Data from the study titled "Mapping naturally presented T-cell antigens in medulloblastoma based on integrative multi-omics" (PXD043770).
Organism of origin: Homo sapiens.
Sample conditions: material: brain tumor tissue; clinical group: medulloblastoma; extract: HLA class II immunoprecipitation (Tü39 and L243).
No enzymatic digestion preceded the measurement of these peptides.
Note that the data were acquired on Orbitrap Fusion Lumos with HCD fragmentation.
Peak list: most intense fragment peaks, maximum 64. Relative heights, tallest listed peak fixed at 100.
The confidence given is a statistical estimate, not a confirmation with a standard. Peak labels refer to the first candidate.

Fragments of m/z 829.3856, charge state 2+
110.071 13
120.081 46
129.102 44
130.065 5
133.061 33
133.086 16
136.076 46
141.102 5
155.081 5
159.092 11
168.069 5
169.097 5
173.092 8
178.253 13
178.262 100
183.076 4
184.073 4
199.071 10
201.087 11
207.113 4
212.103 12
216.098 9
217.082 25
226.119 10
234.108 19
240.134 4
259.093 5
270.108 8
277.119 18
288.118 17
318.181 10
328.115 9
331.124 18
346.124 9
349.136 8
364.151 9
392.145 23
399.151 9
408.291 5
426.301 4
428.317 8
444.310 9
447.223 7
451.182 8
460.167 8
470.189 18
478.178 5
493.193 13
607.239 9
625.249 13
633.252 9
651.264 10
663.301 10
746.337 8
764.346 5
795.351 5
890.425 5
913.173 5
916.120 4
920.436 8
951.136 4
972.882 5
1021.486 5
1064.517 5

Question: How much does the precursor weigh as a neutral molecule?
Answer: 1656.757 Da, the result of (m/z minus 1.00728) times 2.

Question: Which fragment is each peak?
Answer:
y(1): 133.061
y(2): 234.108
y(3): 349.136
y(4): 478.178
y(5): 625.249
y(7): 795.351
b(2): 201.087
b(3): 288.118
b(6): 651.264
b(7): 764.346
b(9): 920.436
y(2)-H2O: 216.098
y(2)-NH3: 217.082
y(3)-H2O: 331.124
y(4)-H2O: 460.167
y(5)-H2O: 607.239
b(2)-H2O: 183.076
b(3)-H2O: 270.108
b(4)-H2O: 399.151
b(5)-H2O: 470.189
b(6)-H2O: 633.252
b(7)-H2O: 746.337
a(2): 173.092
internal FE: 277.119
internal GLF: 318.181
internal EDT-H2O: 328.115
internal EDT: 346.124
internal EAY: 364.151
internal FED: 392.145
internal GLFE: 447.223
internal SEAY: 451.182
internal FEDT: 493.193
imm F: 120.081
imm Y: 136.076

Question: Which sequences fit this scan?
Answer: EASEAYLVGLFEDTN - 99%

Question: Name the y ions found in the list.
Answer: y1, y2, y3, y4, y5 and y7.

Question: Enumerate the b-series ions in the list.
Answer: b2, b3, b6, b7 and b9.

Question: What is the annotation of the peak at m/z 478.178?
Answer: Ion: y(4). m/z: 478.178. Corresponds to the last 4 residues (EDTN), charge 1+.